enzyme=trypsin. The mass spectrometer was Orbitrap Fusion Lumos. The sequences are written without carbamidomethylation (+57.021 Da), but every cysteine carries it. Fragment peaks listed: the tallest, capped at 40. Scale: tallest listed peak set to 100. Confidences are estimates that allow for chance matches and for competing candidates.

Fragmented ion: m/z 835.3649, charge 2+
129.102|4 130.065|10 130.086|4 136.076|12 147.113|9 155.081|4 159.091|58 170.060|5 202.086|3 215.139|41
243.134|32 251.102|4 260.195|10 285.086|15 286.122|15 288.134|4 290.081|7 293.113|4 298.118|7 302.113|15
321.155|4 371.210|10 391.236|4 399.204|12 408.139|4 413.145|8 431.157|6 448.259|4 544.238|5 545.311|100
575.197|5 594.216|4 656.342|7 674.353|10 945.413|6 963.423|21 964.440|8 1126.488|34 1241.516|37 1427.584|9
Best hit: IEWDYECEPGMIK - 99%
Modifications: only the fixed ones; Formula: C74H108N16O24S2; Monoisotopic mass: 1668.7164 Da; Matched intensity: 87%; Bonds covered: 10 of 12; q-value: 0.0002; Observed mass: 1668.715 Da; Order taken from the database: I1-E2, E6-C7
Marked peaks:
545.311 → y5
159.091 → W immonium
215.139 → a2
1241.516 → y10
1126.488 → y9
243.134 → b2
963.423 → y8
286.122 → int. PGM
302.113 → int. WD
399.204 → int. PGMI
136.076 → Y immonium
260.195 → y2
674.353 → y6
147.113 → y1
1427.584 → y11
413.145 → int. EWD-H2O
656.342 → y6-H2O
290.081 → int. EC
431.157 → int. EWD
945.413 → y8-H2O
544.238 → b4
448.259 → y4
129.102 → y1-H2O
594.216 → int. EWDY
130.086 → y1-NH3
155.081 → int. PG
293.113 → int. YE
408.139 → int. DYE
391.236 → y3